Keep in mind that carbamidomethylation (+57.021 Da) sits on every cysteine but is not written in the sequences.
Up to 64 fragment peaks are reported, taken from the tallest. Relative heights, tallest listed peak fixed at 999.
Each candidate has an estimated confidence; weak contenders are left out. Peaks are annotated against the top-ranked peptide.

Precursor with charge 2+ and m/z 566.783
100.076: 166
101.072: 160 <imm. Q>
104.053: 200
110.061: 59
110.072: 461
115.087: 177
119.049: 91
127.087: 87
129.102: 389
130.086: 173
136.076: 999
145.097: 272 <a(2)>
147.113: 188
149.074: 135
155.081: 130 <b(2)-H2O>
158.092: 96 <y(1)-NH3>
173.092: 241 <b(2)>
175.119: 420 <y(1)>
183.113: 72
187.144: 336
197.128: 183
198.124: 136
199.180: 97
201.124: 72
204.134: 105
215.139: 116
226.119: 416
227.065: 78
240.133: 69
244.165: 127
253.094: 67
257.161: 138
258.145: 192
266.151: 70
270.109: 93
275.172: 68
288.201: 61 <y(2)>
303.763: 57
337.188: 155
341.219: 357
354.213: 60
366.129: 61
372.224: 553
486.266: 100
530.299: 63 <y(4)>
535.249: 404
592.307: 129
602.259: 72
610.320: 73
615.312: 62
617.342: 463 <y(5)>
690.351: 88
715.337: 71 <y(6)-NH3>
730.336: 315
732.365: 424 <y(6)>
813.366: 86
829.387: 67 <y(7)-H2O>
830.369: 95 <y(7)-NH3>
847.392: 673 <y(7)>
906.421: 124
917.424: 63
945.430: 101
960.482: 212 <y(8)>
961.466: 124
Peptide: ATIDDSNQLR, 99%
Cleavages seen: 7 of 9
From protein: RNA polymerase II-associated protein 3 (spag, Q86PC1)
Species: Drosophila melanogaster
Order not shown by the fragments: A1-T2, N7-Q8
Probable second peptide in the scan: LTRDEDTNYGYPQK (3+), giving y(1) 147.113, b(2) 215.139, y(2) 275.172, y(3) 372.224, b(4) 486.266, y(5) 592.307, b(5) 615.312, b(6) 730.336, b(8) 945.430

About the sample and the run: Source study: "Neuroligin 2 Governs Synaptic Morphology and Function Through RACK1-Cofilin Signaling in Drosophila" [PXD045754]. Organism of origin: Drosophila melanogaster. Sample conditions: extract: affinity pull-down. Proteins were cut into peptides with trypsin. Instrument = Q Exactive; fragmentation = HCD.